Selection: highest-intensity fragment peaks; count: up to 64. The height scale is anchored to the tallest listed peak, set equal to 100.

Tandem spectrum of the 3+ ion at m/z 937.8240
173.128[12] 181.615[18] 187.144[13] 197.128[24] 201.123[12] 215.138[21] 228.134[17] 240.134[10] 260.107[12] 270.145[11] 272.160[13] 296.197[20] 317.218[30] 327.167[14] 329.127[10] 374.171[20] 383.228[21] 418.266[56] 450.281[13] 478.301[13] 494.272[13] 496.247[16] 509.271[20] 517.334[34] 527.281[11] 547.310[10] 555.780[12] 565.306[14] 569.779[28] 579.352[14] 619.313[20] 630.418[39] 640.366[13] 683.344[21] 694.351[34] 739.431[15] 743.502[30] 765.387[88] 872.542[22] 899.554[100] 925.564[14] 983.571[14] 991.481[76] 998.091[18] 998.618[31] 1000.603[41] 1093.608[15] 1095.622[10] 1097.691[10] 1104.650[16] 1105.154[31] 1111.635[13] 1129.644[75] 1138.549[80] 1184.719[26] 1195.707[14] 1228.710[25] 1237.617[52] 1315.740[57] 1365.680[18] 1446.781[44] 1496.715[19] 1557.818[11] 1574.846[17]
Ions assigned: y3 +GIK (317.22); y4 +T (418.27); y5 +V (517.33); y6 +L (630.42); y7 +I (743.50); y8 +E (872.54); y9 +Q (1000.60); y10 +E (1129.64); y11 +V (1228.71); y12 +S (1315.74); y13 +M (1446.78); y14 +Q (1574.85); b5 (494.27); b6 +A (565.31); b7 +E (694.35); b8 +A (765.39); b10 +PE (991.48); b10++ (496.25); b11 +F (1138.55); b11++ (569.78); b12 +V (1237.62); b12++ (619.31); b13 +Q (1365.68); b13++ (683.34); b14 +M (1496.72); y4-NH3++ (201.12); y9-NH3 (983.57); y10-H2O (1111.64); y14-NH3 (1557.82); internal-VQ (228.13); internal-QM (260.11); internal-TGI (272.16); internal-PEF (374.17)
Possible identities:
- TAAIHAEAPEFVQMSVEQEILVTGIK	0.99
PTMs: none | Elemental formula: C125H203N31O40S | Calculated monoisotopic mass: 2810.4524 Da | Cleavages seen: 18 of 25 | From protein: ATP synthase subunit beta, mitochondrial (ATPsynbeta, Q05825) | Taxon: Drosophila melanogaster

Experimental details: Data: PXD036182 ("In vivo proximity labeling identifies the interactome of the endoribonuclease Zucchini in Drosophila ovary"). Organism of origin: Drosophila melanogaster. TurboID proximity labeling in Drosophila ovaries was used to map the proximal proteome of the piRNA biogenesis endoribonuclease Zucchini (Zuc). Biotinylated peptides from ovaries expressing Zuc-TurboID were compared with a control TurboID construct, here a nuclear export signal (NES) TurboID. Sample details: material: ovary; extract: streptavidin-enriched biotinylated peptides. For digestion, trypsin was used. Instrument = Orbitrap Eclipse; fragmentation = HCD.